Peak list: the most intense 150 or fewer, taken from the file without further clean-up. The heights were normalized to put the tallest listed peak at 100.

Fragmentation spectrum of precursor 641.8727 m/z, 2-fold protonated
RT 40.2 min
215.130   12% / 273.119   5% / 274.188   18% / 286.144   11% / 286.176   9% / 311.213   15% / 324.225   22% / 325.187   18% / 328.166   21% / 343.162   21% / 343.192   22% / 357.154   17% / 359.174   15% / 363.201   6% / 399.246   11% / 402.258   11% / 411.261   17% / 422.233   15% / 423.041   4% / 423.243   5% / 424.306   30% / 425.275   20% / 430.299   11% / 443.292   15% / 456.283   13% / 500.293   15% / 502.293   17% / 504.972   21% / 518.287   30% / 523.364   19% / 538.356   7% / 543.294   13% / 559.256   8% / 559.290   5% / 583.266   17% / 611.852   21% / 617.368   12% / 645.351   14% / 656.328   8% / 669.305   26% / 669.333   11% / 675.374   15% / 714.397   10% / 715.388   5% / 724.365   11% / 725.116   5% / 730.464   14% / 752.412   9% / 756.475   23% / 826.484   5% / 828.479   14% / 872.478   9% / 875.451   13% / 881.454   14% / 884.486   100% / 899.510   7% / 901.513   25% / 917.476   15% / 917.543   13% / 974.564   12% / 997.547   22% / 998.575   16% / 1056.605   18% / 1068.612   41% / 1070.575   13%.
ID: TIALGLDVPEVR
How sure: probable
Modified residues: none
Theoretical neutral mass: 1281.7293 Da
Intensity explained: 18%
Bonds covered: 5 of 11
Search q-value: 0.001
Protein: Tetratricopeptide repeat-containing 2OG-Fe(II) oxygenase (CCNA_02909, A0A0H3CAZ9)
Neutral mass: 1281.731 Da
Order taken from the database: T1-I2, L6-E10, V11-R12
Peaks accounted for:
| m/z | ion |
|---|---|
| 274.19 | y2 |
| 884.49 | y8 |
| 1068.61 | y10 |
| 286.18 | b3 |
| 456.28 | b5 |

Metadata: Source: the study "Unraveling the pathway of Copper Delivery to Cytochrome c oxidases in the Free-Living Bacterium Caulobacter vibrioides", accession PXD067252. In terms of species, the sample is from Caulobacter vibrioides NA1000. Recorded for this sample: strain: NA1000; material: whole cells. The enzyme used for digestion was trypsin. The spectra were recorded on timsTOF Pro.